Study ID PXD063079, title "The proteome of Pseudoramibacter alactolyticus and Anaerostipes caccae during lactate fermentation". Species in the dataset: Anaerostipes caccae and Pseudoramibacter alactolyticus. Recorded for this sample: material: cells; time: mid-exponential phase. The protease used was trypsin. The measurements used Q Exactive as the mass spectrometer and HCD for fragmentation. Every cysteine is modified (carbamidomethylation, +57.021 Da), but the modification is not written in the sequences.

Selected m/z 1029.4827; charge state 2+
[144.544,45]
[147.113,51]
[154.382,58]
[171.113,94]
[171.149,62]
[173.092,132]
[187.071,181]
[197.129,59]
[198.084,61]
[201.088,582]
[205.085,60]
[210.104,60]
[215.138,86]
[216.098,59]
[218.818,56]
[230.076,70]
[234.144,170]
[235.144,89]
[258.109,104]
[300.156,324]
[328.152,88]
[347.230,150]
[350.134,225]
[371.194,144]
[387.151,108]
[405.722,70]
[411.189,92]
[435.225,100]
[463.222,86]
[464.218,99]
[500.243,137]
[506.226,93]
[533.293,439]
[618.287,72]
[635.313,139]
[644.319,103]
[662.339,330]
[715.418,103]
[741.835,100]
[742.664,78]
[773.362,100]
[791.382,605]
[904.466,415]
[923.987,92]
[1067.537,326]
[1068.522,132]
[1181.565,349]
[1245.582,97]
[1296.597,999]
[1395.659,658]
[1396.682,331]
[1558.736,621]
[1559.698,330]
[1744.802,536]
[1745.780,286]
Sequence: AEIGEYVDNYIEEGELSK
P(correct): 99%
PTMs: none | Calculated monoisotopic mass: 2056.9477 Da | Cleavages seen: 15 of 17 | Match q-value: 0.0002 | Residues the ladder does not order: A1-E2, G14-E15
Assignments: 1296.597: y11, 1395.659: y12, 1558.736: y13, 791.382: y7, 201.088: b2, 1744.802: y15, 533.293: y5, 904.466: y8, 1181.565: y10, 662.339: y6, 1067.537: y9, 300.156: int. EIG, 350.134: int. GEY, 187.071: int. GE, 234.144: y2, 347.230: y3, 371.194: b4, 500.243: b5, 173.092: a2, 644.319: y6-18, 773.362: y7-18, 171.113: int. IG, 506.226: int. DNYI, 463.222: int. IGEY, 230.076: int. DN, 147.113: y1